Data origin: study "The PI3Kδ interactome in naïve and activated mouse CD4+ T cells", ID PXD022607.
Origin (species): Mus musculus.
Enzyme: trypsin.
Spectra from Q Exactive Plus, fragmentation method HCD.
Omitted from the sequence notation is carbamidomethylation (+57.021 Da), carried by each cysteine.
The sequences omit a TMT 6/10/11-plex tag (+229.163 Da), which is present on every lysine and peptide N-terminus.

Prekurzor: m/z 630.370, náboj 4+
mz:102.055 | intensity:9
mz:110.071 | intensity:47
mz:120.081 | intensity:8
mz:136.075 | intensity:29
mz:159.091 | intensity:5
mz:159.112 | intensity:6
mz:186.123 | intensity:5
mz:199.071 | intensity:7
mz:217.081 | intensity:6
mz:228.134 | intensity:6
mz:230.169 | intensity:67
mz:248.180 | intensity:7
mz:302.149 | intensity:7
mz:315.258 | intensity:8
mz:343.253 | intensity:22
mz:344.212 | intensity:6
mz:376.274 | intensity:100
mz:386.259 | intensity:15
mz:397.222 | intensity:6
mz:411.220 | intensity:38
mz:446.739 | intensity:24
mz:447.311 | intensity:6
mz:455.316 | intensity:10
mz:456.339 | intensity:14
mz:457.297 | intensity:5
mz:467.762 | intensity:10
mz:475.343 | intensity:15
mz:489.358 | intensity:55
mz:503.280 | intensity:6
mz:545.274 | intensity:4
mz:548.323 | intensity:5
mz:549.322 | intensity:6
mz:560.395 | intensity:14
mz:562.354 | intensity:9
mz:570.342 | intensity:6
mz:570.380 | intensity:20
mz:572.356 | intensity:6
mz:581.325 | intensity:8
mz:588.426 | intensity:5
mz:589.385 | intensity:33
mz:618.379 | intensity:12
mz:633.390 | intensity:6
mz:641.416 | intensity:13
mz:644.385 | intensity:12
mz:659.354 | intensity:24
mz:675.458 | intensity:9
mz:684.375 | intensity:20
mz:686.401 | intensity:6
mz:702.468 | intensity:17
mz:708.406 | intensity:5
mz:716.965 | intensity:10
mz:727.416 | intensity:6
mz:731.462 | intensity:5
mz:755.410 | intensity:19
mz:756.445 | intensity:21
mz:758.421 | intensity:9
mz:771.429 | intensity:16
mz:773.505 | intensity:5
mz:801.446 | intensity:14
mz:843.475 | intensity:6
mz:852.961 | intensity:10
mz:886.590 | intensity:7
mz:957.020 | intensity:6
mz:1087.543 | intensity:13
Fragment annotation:
- 376.274: y1
- 489.358: y2
- 588.426: y3
- 675.458: y4
- 344.212: b1
- 457.297: b2
- 659.354: b4
- 758.421: b5
- 644.385: b8^2
- 801.446: b11^2
- 957.020: b14-H2O^2
- 102.055: immonium E
- 230.169: tag ion
What it could be:
#1 NLSDVATKQEGLESVLK, probability 99%
Modified residues: only the fixed ones
Molecular formula: C102[13C]12H195N24[15N]3O35
Theoretical neutral mass: 2517.4623 Da
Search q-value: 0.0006
Protein match: Junction plakoglobin (Jup, Q02257)
Location: 378-394
Taxon: Mus musculus
Residues the ladder does not order: S3-D4, A6-K8, Q9-G11, L12-E13